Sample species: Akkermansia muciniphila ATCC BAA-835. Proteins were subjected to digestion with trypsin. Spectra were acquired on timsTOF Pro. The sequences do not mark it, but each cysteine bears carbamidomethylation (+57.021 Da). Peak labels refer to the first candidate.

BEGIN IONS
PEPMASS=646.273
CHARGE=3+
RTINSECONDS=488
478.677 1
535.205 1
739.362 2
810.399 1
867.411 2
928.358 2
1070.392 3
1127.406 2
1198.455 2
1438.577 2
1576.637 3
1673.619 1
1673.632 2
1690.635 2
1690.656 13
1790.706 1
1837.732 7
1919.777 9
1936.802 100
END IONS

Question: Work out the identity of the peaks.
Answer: 739.362 -> y7, 810.399 -> y8, 867.411 -> y9, 1438.577 -> y13, 1690.656 -> y15, 1837.732 -> y16, 478.677 -> b7^2, 1070.392 -> b8, 1127.406 -> b9, 1198.455 -> b10, 1790.706 -> b16, 1673.632 -> y15-17, 1673.619 -> b15-18, 1936.802 -> p

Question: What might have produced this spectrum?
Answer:
1) VFDHCCHNGAYEGSGVK (firm, 99%)

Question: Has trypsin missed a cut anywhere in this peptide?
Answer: No missed sites.